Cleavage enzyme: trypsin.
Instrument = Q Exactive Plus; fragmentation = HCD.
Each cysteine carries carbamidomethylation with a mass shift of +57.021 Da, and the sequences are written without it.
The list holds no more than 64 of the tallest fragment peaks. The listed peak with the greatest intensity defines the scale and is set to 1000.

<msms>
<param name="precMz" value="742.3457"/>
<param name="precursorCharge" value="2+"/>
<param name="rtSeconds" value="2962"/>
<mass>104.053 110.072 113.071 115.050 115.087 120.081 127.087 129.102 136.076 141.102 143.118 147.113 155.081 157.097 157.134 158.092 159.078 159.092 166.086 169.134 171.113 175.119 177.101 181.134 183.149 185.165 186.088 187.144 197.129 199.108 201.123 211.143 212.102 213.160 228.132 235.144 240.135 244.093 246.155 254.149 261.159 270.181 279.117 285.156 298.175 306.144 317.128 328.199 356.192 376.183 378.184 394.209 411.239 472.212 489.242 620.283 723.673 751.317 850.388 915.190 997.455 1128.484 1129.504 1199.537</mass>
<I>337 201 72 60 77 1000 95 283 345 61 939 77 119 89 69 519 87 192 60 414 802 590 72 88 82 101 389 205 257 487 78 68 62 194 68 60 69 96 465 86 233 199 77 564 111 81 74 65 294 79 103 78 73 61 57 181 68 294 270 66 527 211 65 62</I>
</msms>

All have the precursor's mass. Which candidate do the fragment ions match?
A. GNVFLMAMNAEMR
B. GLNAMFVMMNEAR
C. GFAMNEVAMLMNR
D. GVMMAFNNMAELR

Choose B, GLNAMFVMMNEAR. How many b and y ions does each candidate match? 3 for A, 12 for B, 1 for C and 3 for D.

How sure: almost certain, 99%
Peak identities:
mz,ion
175.119,y1 +R
246.155,y2 +A
489.242,y4 +NE
620.283,y5 +M
751.317,y6 +M
850.388,y7 +V
997.455,y8 +F
1128.484,y9 +M
1199.537,y10 +A
171.113,b2 +GL
285.156,b3 +N
356.192,b4 +A
158.092,y1-NH3
472.212,y4-NH3
143.118,a2
328.199,a4
186.088,int(NA)
228.132,int(LN)
244.093,int(NE)
279.117,int(MF)
317.128,int(NAM)
378.184,int(MFV)
104.053,Imm-M
120.081,Imm-F